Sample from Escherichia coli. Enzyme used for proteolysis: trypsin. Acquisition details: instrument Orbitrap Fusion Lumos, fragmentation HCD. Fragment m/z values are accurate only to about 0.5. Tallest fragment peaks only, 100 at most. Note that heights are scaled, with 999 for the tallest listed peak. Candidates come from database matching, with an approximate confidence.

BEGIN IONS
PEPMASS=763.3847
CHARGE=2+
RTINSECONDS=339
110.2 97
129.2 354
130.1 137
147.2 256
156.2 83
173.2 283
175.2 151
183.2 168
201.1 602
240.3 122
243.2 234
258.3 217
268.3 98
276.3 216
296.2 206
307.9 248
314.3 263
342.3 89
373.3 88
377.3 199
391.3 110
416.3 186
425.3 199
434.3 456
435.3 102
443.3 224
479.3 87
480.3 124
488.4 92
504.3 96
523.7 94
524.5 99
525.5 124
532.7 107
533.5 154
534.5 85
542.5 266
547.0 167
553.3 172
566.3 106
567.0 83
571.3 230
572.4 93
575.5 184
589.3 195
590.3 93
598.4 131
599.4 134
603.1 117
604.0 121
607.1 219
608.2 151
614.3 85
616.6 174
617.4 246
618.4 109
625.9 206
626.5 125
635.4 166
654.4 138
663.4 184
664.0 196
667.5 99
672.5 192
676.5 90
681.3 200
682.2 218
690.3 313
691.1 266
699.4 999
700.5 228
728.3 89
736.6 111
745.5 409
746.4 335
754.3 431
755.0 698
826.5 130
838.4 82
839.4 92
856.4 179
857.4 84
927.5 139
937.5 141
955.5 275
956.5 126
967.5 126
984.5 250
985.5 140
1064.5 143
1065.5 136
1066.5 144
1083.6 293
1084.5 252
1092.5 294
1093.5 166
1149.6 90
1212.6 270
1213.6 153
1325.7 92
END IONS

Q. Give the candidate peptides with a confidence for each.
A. EALEVQREHGTEK, probability 99%

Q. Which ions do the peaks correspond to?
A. 110.2: imm. H | 129.2: y1-H2O | 147.2: y1 | 173.2: a2 | 183.2: b2-H2O | 201.1: b2 | 276.3: y2 | 296.2: b3-H2O | 314.3: b3 | 377.3: y3 | 416.3: y4-H2O | 425.3: b4-H2O | 434.3: y4 | 435.3: y4+i | 443.3: b4 | 542.5: b5 or y9^2 | 553.3: y5-H2O | 571.3: y5 | 572.4: y5+i | 690.3: b12^2 or y12-H2O^2 | 754.3: precursor-H2O^2 | 826.5: b7 | 856.4: y7 | 857.4: y7+i | 937.5: b8-H2O | 955.5: b8 | 956.5: b8+i | 984.5: y8 | 985.5: y8+i | 1083.6: y9 | 1084.5: y9+i | 1092.5: b9 | 1093.5: b9+i | 1149.6: b10 | 1212.6: y10 | 1213.6: y10+i | 1325.7: y11

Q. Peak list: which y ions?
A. y1, y2, y3, y4, y5, y7, y8, y9, y10 and y11.